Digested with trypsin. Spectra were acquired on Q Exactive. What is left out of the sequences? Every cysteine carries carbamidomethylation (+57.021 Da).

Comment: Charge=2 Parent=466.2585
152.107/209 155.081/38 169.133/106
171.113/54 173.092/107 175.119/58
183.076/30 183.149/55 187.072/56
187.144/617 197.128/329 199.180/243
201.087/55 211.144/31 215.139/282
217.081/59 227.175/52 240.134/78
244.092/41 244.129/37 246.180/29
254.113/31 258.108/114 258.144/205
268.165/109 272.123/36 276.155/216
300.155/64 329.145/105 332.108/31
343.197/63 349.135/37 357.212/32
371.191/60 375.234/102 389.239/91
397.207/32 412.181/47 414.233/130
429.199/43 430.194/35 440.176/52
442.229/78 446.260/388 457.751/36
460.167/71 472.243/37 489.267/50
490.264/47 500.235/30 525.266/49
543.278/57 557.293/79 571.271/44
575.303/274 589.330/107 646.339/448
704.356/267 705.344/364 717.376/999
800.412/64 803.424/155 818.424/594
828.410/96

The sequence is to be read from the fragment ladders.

The precursor m/z of 466.2585 at charge 2+ translates to a neutral mass of 930.502 Da.

y series read C-terminus first; origin at water plus a proton (19.018):
y2 276.155: +257.137 = a gap (could be E + K, or R + T, in either order)
y3 389.239: +113.084 = L/I
y4 446.260: +57.021 = G
y5 575.303: +129.043 = E
y6 646.339: +71.036 = A
y7 717.376: +71.037 = A
y8 818.424: +101.048 = T
Final y -> MH+: 113.09 = L/I

b-ion ladder, read starting at the N-terminus, from a single proton (1.007):
b2 215.139: +214.132 = a gap (could be L/I + T, in either order)
b4 357.212: +142.073 = tentatively A + A
b ion 543.278: +186.066 = a gap (could be W, or A + D, or E + G, in either order)
Gap between the last b ion and the whole peptide (MH+, less water): 370.22 = a stretch that the mass alone does not identify

Sequence with mass gaps: LTAAEGL[gap 257.137]. Any L could be I.

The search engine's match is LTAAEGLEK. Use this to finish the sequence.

EK weighs 257.138, for the gap of 257.137.
Whole peptide: calculated 930.502 Da, measured 930.502.

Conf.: 99%
Matched peaks: TA-H2O internal = 155.081, GL internal = 171.113, TA internal = 173.092, AE-H2O internal = 183.076, EG internal = 187.072, a2 = 187.144, b2-H2O = 197.128, AE internal = 201.087, b2 = 215.139, TAA internal = 244.129, AAE-H2O internal = 254.113, AEG internal = 258.108, y2-H2O = 258.144, b3-H2O = 268.165, AAE internal = 272.123, y2 = 276.155, EGL internal = 300.155, AAEG internal = 329.145, b4 = 357.212, AEGL internal = 371.191, y3 = 389.239, EGLE internal = 429.199, y4 = 446.260, b6-H2O = 525.266, b6 = 543.278, y5-H2O = 557.293, y5 = 575.303, y6 = 646.339, y7 = 717.376, y8-H2O = 800.412, y8 = 818.424
Further peaks fit a co-eluting peptide: KVDVDSLR [z=2] - y1 = 175.119, b3 = 343.197, y3 = 375.234, y4 = 490.264, y5 = 589.330, y6 = 704.356, y7 = 803.424